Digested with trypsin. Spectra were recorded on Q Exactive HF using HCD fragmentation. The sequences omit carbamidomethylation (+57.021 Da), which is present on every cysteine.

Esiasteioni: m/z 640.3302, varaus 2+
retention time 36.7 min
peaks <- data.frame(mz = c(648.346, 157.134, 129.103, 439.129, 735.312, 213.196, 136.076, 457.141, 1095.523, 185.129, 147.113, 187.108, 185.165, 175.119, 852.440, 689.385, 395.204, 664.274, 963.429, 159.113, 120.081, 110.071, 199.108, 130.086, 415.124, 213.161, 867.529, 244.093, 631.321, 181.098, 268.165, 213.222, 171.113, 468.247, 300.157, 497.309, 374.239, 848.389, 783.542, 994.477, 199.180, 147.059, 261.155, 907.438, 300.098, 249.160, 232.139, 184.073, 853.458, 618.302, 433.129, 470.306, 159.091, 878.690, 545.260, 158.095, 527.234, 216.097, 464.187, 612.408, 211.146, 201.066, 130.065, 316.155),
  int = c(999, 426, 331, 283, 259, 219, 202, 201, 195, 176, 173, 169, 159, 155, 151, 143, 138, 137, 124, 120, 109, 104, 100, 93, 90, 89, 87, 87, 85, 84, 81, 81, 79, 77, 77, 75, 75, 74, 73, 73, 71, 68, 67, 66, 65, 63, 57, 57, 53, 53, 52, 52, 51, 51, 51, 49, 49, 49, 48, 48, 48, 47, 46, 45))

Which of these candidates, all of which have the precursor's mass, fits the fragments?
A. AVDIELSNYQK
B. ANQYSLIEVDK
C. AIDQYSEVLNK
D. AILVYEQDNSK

Answer: C (AIDQYSEVLNK).

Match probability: 0.99
Identified fragments: [(129.103, "y1-H2O"), (130.086, "y1-NH3"), (136.076, "immonium Y"), (147.113, "y1"), (157.134, "a2"), (185.129, "b2"), (261.155, "y2"), (300.157, "b3"), (374.239, "y3"), (631.321, "parent-H2O++"), (689.385, "y6"), (852.440, "y7"), (1095.523, "y9")]